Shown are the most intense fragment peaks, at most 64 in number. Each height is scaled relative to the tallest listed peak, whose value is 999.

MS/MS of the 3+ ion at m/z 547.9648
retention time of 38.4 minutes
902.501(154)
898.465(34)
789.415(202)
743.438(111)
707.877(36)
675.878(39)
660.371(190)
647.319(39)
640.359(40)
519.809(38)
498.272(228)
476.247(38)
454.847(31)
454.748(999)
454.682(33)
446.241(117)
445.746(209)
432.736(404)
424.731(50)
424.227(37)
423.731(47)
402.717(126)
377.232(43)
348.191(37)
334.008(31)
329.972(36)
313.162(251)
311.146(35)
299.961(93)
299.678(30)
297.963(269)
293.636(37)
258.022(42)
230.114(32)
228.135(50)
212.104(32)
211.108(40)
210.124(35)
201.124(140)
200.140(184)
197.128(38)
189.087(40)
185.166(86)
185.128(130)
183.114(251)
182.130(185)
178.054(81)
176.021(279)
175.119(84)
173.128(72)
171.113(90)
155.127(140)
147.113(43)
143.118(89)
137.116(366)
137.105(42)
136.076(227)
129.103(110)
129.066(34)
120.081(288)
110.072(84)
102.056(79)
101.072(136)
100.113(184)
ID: QVAGTM[Oxidation]K[Label:13C(6)15N(2)]LELAQYR[Label:13C(6)15N(4)] [almost certain]
Calculated mass: 1640.8675 Da | Mass error: +3.1 ppm | Matched intensity: 21% | Protein match: ATP synthase F(1) complex subunit alpha, mitochondrial (ATP5F1A, P25705) | Observed mass: 1640.873 Da
Peak assignments: 185.128 is y1 | 348.191 is y2 | 476.247 is y3 | 660.371 is y5 | 789.415 is y6 | 902.501 is y7 | 519.809 is y8 2+ | 707.877 is y12 2+ | 228.135 is b2 | 230.114 is y3-NH3 2+ | 675.878 is y12-CH4SO 2+ | 210.124 is b2-H2O | 211.108 is b2-NH3 | 101.072 is a1 | 200.140 is a2 | 102.056 is imm E | 136.076 is imm Y

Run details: Sample details: organism: Homo sapiens; hepatitis C virus; strain: Huh7.5; material: cell lysate streptavidin pull-down; extract: biotinylated proteins, streptavidin enrichment, in-gel trypsin digest. Proteins were proteolysed with trypsin. Instrument and fragmentation method: Q Exactive, HCD.